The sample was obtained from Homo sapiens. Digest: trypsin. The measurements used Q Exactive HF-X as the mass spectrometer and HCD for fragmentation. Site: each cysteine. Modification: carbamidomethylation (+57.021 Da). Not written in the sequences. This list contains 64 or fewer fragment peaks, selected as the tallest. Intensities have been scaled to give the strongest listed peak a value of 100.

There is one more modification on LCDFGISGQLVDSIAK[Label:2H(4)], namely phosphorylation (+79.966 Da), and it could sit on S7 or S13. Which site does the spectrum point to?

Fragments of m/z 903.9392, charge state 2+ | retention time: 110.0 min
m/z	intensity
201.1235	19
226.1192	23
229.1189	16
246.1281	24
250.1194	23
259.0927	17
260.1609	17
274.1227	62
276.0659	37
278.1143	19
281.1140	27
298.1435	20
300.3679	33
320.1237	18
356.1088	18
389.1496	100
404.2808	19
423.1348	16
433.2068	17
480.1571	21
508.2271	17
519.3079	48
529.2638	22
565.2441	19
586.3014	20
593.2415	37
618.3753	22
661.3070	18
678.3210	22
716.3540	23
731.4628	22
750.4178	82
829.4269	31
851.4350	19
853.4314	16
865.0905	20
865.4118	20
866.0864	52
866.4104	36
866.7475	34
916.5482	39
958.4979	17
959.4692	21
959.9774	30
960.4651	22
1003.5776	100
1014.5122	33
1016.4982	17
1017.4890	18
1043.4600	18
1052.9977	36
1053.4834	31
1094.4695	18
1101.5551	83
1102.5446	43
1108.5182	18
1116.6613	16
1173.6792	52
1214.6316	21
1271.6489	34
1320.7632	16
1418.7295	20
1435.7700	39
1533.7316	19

The peptide is LCDFGISGQLVDS[Phospho]IAK[Label:2H(4)], with the modification on S13. The ion evidence from y6 at 716.3540, y7 at 829.4269 and y9 at 1014.5122 matches a modified S13 and not a modification on S7.

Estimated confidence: very strong, 99%
Annotation:
  201.12 int. IS
  246.13 a2
  274.12 b2
  276.07 int. CD
  320.12 int. DFG
  389.15 b3
  404.28 y4-H3PO4
  423.13 int. CDF
  433.21 int. DFGI
  480.16 int. CDFG
  519.31 y5-H3PO4
  565.24 a5
  593.24 b5
  618.38 y6-H3PO4
  716.35 y6
  731.46 y7-H3PO4
  829.43 y7
  916.55 y9-H3PO4
  1003.58 y10-H3PO4
  1014.51 y9
  1101.56 y10
  1116.66 y11-H3PO4
  1173.68 y12-H3PO4
  1214.63 y11
  1271.65 y12
  1320.76 y13-H3PO4
  1418.73 y13
  1435.77 y14-H3PO4
  1533.73 y14